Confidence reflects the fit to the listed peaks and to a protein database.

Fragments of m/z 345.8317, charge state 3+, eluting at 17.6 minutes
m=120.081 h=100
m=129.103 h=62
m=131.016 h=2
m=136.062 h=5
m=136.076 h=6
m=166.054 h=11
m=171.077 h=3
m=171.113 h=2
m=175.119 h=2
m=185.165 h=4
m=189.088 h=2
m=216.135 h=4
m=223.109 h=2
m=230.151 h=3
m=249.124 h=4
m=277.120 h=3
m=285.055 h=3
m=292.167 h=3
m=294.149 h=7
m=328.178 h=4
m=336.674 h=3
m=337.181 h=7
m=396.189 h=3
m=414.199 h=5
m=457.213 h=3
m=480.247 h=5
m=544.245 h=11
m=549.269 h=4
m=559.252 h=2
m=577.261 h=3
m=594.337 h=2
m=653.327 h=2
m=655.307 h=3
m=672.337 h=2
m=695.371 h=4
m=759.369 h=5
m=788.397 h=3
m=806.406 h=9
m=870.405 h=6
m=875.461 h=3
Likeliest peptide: FESKSYKM[+15.9949] (near certain, 99%)
Molecular formula: C46H70N10O15S
Calculated mass: 1034.4743 Da
Share of listed intensity explained: 57%
Cleavages seen: 6 of 7
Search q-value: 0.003
Source protein: Fibrinogen alpha chain (FGA, P02671)
Precursor neutral mass: 1034.473 Da
Residues whose order the peaks leave open: F1-E2
Identified fragments: F immonium at 120.081 | Y immonium at 136.076 | y1 at 166.054 | int SK at 216.135 | y2-64 at 230.151 | a2 at 249.124 | b2 at 277.120 | int YK at 292.167 | y2 at 294.149 | y5^2 at 336.674 | y3 at 457.213 | y4-64 at 480.247 | y4 at 544.245 | y5 at 672.337 | y6-64 at 695.371 | y6 at 759.369 | y7-18 at 870.405

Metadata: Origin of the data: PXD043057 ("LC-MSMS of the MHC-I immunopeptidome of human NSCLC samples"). The sample analysed here came from Homo sapiens. Sample details: material: lung tumor tissue; clinical group: non-small cell lung carcinoma; extract: MHC class I immunoprecipitation (W6/32), eluted peptides. Enzyme field: none; sample not digested. Data were collected on orbitrap.